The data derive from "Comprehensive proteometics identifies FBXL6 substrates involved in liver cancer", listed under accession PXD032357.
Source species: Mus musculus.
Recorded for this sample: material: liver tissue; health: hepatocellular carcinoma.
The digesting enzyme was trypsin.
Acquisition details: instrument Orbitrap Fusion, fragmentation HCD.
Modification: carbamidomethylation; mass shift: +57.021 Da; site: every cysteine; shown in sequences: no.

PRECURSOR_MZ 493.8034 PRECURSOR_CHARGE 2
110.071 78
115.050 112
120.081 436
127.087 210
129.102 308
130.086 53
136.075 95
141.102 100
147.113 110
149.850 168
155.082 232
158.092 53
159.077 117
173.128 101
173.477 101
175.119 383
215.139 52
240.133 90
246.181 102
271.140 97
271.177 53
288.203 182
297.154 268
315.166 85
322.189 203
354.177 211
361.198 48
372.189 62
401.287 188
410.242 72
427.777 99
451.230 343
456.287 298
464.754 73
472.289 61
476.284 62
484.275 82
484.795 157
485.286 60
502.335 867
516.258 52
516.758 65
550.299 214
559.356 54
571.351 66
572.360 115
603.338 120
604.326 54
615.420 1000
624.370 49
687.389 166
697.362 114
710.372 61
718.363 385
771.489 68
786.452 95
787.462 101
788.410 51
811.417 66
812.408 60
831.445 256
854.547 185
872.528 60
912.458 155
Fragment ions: 158.092: y1-NH3; 173.128: a2; 175.119: y1; 240.133: b3-H2O; 271.177: y2-NH3; 288.203: y2; 354.177: b4-H2O; 372.189: b4; 401.287: y3; 484.795: precursor-H2O^2; 485.286: precursor-NH3^2; 502.335: y4; 615.420: y5
Candidate: LSGNLTLLR
Assignment confidence: confident, 99%
Molecular formula: C43H79N13O13
Mass error: +0.2 ppm
Matched intensity: 34%
Taxon: Mus musculus